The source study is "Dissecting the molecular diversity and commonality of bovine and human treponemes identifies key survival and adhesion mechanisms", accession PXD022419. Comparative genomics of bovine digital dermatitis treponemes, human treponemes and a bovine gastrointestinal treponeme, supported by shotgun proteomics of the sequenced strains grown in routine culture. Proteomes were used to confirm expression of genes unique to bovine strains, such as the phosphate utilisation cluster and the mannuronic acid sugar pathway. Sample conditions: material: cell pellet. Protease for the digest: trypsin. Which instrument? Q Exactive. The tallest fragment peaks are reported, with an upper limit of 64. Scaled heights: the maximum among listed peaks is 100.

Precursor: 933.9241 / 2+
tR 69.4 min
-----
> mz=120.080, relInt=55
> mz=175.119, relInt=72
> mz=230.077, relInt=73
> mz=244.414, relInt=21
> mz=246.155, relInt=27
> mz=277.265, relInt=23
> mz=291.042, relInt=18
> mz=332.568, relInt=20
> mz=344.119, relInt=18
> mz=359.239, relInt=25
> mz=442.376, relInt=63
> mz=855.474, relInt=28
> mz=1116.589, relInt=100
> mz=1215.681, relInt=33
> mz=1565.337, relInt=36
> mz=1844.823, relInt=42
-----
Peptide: NDNDEVFNM[Oxidation]INWIAR
Probability: 90%
Modified residues: oxidation on M9
Mass error: -1.6 ppm
Protein match: HEAT repeat domain-containing protein (HMPREF9195_01524, A0AA87NPX7)
Location: 163-177
Order not fixed by the main ion series: N1-D2, D4-W12
Peak annotations: 1116.589 [y9-CH4SO]; 230.077 [b2]; 175.119 [y1]; 120.080 [immonium F]; 246.155 [y2]; 359.239 [y3]; 344.119 [b3]